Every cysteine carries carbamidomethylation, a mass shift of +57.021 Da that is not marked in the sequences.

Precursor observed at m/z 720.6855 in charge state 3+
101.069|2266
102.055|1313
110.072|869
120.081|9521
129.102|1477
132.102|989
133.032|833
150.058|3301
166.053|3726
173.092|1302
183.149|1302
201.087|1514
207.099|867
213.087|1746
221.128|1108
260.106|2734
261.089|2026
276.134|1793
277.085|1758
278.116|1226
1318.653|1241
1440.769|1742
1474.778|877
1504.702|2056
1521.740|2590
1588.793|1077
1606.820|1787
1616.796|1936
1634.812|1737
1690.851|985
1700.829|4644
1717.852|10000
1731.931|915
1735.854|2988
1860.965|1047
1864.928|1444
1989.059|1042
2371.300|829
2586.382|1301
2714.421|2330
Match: QDTQEKLNHQLEGLTFQM [probable, 90%]
Modified residues: none; Bonds covered: 5 of 17; From protein: Apolipoprotein A-IV (APOA4, P06727); Residues: 228-245; Protein's organism: Homo sapiens; Order not fixed by the main ion series: Q1-G13
Fragment ions: 150.058 (y1); 278.116 (y2); 1521.740 (b13); 1634.812 (b14); 1735.854 (b15); 260.106 (y2-H2O); 261.089 (y2-NH3); 1504.702 (b13-NH3); 1616.796 (b14-H2O); 1717.852 (b15-H2O); 1864.928 (b16-H2O); 101.069 (a1); 1606.820 (a14); 276.134 (int FQ); 102.055 (immonium E); 110.072 (immonium H); 120.081 (immonium F)

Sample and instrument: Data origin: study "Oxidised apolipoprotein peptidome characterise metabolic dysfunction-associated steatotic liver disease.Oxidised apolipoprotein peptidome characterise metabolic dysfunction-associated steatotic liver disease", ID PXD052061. Sample: Homo sapiens. Conditions of this sample: material: serum. Protease treatment was omitted before the peptides were measured. Data acquired on Q Exactive.